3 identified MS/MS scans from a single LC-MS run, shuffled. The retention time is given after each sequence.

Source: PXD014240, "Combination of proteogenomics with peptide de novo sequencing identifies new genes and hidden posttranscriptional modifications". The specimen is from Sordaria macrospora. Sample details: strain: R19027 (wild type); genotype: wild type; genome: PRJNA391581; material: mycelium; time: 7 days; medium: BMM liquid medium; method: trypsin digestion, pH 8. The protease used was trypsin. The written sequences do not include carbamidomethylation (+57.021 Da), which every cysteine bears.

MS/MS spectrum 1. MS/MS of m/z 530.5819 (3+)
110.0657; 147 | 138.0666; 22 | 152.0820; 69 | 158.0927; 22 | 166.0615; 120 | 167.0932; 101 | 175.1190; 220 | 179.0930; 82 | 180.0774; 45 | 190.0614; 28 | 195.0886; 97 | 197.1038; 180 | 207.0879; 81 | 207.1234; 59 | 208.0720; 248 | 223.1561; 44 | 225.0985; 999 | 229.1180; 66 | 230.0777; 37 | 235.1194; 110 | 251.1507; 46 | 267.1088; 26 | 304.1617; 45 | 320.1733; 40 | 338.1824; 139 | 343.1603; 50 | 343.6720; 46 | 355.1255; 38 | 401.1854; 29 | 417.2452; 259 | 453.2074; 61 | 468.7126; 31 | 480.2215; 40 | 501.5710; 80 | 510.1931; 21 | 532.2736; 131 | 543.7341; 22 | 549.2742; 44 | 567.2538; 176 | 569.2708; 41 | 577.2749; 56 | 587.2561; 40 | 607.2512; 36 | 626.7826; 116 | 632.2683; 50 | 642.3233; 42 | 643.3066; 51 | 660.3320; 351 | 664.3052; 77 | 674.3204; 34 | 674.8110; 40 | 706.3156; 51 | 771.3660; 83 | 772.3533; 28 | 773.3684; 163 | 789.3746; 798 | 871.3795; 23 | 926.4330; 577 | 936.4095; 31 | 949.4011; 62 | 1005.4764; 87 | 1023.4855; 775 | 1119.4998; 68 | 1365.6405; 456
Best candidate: SHLDNPHEQDIER (99%)
Assigned peaks:
175.1190	y1
304.1617	y2
417.2452	y3
532.2736	y4
660.3320	y5
789.3746	y6
926.4330	y7
1023.4855	y8
569.2708	y9^2+
626.7826	y10^2+
1365.6405	y11
501.5710	y12^3+
225.0985	b2
338.1824	b3
453.2074	b4
567.2538	b5
664.3052	b6
401.1854	b7^2+
587.2561	b10^2+
158.0927	y1-NH3
642.3233	y5-H2O
643.3066	y5-NH3
771.3660	y6-H2O
772.3533	y6-NH3
1005.4764	y8-H2O
674.3204	y11-H2O^2+
674.8110	y11-NH3^2+
207.0879	b2-H2O
320.1733	b3-H2O
197.1038	a2
207.1234	internal PH-CO
223.1561	internal HL-CO
229.1180	internal LD
230.0777	internal DN
235.1194	internal PH
251.1507	internal HL
267.1088	internal HE
343.1603	internal LDN
480.2215	internal HLDN
510.1931	internal HEQD
607.2512	internal PHEQD
Eluted at 6.7 min

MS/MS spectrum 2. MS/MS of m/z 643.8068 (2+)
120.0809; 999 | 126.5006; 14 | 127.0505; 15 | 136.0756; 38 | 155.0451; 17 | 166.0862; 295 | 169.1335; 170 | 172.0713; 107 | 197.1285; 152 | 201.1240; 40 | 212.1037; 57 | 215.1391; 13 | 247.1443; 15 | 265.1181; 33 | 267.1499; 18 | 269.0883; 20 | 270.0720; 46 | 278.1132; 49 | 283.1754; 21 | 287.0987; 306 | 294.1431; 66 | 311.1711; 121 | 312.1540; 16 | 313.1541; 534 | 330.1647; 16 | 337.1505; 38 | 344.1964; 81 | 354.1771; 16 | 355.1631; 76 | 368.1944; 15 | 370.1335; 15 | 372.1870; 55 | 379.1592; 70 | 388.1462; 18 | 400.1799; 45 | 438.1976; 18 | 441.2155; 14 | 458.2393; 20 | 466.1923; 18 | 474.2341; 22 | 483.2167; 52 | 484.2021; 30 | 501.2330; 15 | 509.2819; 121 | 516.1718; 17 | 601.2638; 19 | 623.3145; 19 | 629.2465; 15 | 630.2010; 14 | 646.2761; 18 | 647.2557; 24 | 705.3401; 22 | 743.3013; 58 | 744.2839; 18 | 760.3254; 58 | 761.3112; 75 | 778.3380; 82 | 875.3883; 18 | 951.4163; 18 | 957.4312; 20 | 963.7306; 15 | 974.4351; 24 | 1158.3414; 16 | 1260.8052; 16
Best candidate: GNDITYNPVFF (99%)
Assigned peaks:
166.0862	y1
313.1541	y2
509.2819	y4
623.3145	y5
172.0713	b2
287.0987	b3
400.1799	b4
501.2330	b5
778.3380	b7
875.3883	b8
155.0451	b2-NH3
269.0883	b3-H2O
270.0720	b3-NH3
483.2167	b5-H2O
484.2021	b5-NH3
646.2761	b6-H2O
760.3254	b7-H2O
761.3112	b7-NH3
957.4312	b9-NH3
372.1870	a4
169.1335	internal PV-CO
197.1285	internal PV
212.1037	internal NP
215.1391	internal IT
247.1443	internal VF
265.1181	internal TY
278.1132	internal YN
311.1711	internal NPV
312.1540	internal DIT-H2O
330.1647	internal DIT
344.1964	internal PVF
379.1592	internal TYN
458.2393	internal NPVF
474.2341	internal YNPV
120.0809	imm. F
136.0756	imm. Y
Eluted at 87.1 min

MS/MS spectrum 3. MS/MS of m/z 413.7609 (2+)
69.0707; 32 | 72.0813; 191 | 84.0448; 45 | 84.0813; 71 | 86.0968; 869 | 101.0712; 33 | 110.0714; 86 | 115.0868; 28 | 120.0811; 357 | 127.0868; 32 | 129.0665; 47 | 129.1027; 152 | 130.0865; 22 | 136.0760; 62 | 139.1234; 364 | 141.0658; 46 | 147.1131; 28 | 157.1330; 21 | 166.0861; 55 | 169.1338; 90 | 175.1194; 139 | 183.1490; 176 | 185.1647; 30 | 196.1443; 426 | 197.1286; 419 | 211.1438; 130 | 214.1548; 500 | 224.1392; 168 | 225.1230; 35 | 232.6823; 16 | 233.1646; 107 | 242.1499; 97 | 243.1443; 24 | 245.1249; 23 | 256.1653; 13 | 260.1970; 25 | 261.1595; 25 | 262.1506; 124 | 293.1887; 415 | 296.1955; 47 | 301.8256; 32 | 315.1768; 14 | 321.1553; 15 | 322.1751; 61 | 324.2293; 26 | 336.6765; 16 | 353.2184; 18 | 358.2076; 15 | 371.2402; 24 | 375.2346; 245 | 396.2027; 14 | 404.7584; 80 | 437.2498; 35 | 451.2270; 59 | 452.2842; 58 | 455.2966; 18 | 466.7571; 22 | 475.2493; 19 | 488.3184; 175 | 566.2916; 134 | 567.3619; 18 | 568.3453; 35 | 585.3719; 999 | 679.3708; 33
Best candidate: QLPLISR (99%)
Assigned peaks:
175.1194	y1
262.1506	y2
375.2346	y3
488.3184	y4
585.3719	y5
293.1887	y5^2+
242.1499	b2
452.2842	b4
245.1249	y2-NH3
358.2076	y3-NH3
567.3619	y5-H2O
568.3453	y5-NH3
224.1392	b2-H2O
225.1230	b2-NH3
322.1751	b3-NH3
101.0712	a1
214.1548	a2
404.7584	parent-H2O^2+
183.1490	internal LP-CO
211.1438	internal LP
324.2293	internal LPL
84.0448	imm. Q-NH3
86.0968	imm. L/I
Eluted at 37.7 min